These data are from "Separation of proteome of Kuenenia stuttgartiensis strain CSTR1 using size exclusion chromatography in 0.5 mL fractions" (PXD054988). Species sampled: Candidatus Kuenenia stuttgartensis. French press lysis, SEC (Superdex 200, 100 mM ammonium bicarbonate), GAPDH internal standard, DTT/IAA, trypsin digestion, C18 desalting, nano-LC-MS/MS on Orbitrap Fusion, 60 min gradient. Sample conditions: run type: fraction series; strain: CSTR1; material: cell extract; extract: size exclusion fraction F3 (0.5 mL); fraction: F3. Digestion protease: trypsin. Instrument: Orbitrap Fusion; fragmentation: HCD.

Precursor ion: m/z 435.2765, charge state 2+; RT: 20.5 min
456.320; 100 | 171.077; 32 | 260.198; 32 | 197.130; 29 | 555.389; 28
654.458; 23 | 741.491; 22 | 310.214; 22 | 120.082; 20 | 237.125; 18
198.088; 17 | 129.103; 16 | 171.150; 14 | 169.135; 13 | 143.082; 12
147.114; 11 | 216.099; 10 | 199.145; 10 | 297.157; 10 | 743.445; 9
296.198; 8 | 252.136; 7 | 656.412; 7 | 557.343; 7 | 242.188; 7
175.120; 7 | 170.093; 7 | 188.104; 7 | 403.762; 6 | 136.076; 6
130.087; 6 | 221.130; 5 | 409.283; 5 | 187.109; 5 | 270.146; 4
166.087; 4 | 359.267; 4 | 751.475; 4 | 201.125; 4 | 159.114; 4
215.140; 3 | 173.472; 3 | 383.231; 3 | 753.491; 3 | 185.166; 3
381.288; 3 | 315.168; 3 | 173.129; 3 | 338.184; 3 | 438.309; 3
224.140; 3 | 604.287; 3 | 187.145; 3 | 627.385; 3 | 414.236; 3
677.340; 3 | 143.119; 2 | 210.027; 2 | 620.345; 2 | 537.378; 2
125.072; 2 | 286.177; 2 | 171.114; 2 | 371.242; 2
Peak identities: y1-H2O (129.103); y1-NH3 (130.087); y1 (147.114); SV-CO internal (159.114); VP-CO internal (169.135); VV-CO internal (171.150); SV internal (187.109); a2 (188.104); VP internal (197.130); b2-H2O (198.088); VV internal (199.145); b2 (216.099); y2-H2O (242.188); y2 (260.198); SVV internal (286.177); VVP internal (296.198); b3-H2O (297.157); PVL internal (310.214); b3 (315.168); y3 (359.267); SVVP internal (383.231); VPVL internal (409.283); b4 (414.236); y4-H2O (438.309); y4 (456.320); y5 (555.389); y6 (654.458); y7 (741.491)
Ranking:
#1 (+57.02)-ASVVPVLK | strong
Mods: carbamidomethylation on the N-terminus; Elemental formula: C40H72N10O11; Calculated mass: 868.5382 Da; Precursor mass error: +0.3 ppm; Share of listed intensity explained: 66%; Protein: C-type diheme-containing protein (KsCSTR_49500, Q1PVE1); Taxon: Kuenenia stuttgartiensis; Measured neutral mass: 868.538 Da; Order not fixed by the main ion series: none